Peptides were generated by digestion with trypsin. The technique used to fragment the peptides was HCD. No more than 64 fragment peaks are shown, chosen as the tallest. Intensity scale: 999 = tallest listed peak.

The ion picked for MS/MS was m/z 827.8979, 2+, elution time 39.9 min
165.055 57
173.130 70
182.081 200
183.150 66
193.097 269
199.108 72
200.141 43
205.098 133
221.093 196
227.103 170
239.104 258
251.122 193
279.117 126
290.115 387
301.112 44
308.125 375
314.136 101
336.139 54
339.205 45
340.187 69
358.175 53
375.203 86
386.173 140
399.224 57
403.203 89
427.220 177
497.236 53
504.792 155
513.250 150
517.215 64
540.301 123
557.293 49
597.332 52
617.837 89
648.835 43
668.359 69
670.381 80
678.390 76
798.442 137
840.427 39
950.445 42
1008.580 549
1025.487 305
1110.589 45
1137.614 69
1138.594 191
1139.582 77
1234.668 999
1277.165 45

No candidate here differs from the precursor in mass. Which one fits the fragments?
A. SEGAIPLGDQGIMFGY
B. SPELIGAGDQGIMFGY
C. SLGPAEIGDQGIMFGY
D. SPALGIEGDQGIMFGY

Answer: B

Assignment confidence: 99%
Explained peaks: 182.08 [y(1)] | 239.10 [y(2)] | 386.17 [y(3)] | 517.22 [y(4)] | 314.14 [b(3)] | 427.22 [b(4)] | 540.30 [b(5)] | 597.33 [b(6)] | 668.36 [b(7)] | 1025.49 [b(11)] | 1138.59 [b(12)] | 221.09 [y(2)-H2O] | 950.45 [b(10)-H2O] | 399.22 [a(4)] | 1110.59 [a(12)] | 336.14 [MFG internal] | 340.19 [PEL internal]